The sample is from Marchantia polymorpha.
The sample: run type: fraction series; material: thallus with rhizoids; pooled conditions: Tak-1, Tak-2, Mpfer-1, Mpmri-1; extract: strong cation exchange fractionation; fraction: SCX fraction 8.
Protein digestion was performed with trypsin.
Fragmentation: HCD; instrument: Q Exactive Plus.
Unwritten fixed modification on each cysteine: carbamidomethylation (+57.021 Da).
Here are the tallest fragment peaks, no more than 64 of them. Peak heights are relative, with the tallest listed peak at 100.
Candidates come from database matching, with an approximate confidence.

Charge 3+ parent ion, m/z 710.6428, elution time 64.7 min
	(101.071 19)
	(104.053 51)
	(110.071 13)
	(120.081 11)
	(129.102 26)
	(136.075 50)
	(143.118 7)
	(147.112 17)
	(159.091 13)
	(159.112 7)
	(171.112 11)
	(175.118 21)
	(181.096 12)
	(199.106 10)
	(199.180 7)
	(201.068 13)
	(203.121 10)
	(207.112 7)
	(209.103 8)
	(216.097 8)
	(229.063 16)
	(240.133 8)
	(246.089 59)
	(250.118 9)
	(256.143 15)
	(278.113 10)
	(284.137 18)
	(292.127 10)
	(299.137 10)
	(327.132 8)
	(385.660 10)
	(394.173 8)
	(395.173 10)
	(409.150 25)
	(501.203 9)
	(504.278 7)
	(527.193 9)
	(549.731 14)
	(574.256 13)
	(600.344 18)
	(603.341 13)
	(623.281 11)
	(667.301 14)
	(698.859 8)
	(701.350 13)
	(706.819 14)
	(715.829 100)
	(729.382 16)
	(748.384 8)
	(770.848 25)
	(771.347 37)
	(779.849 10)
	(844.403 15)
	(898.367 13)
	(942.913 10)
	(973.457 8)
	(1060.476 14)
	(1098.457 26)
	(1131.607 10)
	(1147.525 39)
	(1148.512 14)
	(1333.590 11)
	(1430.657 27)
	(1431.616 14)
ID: MNYYQPWSSEDEPAKER
Certainty: secure, 99%
Mods: none; Chemical formula: C93H132N24O32S; Error: -4.4 ppm; Share of listed intensity explained: 66%; Bonds covered: 12 of 16; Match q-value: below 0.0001; Protein: Fe2OG dioxygenase domain-containing protein (AXG93_2407s1000, A0A176W4H6); Residues: 196-212; Protein's organism: Marchantia polymorpha; Measured neutral mass: 2128.907 Da; Stretches of unproven order: M1-N2, P13-E16
Fragment ions: 101.071 = immonium Q, 104.053 = immonium M, 136.075 = immonium Y, 159.091 = immonium W, 175.118 = y1, 229.063 = b2-NH3, 246.089 = b2, 250.118 = NY-CO internal, 256.143 = PW-CO internal, 278.113 = NY internal, 284.137 = PW internal, 292.127 = YQ internal, 299.137 = YY-CO internal, 327.132 = YY internal, 409.150 = b3, 574.256 = y10++, 600.344 = y5, 667.301 = y11++, 706.819 = y12-H2O++, 715.829 = y12++, 729.382 = y6, 770.848 = y13-H2O++, 771.347 = y13-NH3++, 779.849 = y13++, 844.403 = y7, 942.913 = y15++, 973.457 = y8, 1060.476 = y9, 1147.525 = y10, 1333.590 = y11, 1430.657 = y12